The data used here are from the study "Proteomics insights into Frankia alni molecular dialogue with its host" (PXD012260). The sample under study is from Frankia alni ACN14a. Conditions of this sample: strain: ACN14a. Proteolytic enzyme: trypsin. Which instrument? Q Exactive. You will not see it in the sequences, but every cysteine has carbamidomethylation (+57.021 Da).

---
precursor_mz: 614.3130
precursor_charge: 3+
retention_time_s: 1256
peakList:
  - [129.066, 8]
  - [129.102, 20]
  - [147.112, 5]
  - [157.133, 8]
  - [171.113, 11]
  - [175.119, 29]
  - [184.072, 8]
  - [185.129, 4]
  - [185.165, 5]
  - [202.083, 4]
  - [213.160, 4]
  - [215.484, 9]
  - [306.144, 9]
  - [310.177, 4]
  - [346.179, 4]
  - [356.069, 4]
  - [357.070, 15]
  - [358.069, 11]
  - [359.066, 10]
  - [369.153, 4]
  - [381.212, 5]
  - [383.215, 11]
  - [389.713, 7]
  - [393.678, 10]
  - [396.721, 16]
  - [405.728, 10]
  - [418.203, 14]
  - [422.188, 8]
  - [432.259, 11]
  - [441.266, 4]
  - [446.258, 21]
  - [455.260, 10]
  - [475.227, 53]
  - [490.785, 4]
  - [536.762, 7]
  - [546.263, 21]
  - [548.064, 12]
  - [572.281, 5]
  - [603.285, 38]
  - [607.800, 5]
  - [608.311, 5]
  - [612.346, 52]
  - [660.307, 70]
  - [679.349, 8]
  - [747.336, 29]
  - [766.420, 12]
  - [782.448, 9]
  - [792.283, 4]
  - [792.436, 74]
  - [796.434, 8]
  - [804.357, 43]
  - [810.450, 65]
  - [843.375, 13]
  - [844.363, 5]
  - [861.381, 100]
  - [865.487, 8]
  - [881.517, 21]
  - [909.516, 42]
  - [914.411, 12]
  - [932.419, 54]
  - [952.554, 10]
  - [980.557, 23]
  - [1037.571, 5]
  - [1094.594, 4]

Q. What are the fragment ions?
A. 175.119 = y(1), 418.203 = y(4), 475.227 = y(5), 546.263 = y(6), 603.285 = y(7), 660.307 = y(8), 747.336 = y(9), 804.357 = y(10), 861.381 = y(11), 932.419 = y(12), 185.129 = b(2), 612.346 = b(6), 810.450 = b(8), 405.728 = b(8)++, 909.516 = b(9), 455.260 = b(9)++, 980.557 = b(10), 490.785 = b(10)++, 1037.571 = b(11), 1094.594 = b(12), 393.678 = y(10)-H2O++, 843.375 = y(11)-H2O, 422.188 = y(11)-H2O++, 914.411 = y(12)-H2O, 792.436 = b(8)-H2O, 396.721 = b(8)-H2O++, 446.258 = b(9)-H2O++, 157.133 = a(2), 782.448 = a(8), 881.517 = a(9), 952.554 = a(10), 608.311 = precursor-H2O+++, 129.066 = int AG, 171.113 = int AV, 184.072 = int GGS-H2O, 202.083 = int GGS

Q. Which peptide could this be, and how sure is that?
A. LAVRGDPTVAGGSGGAGGGER 0.99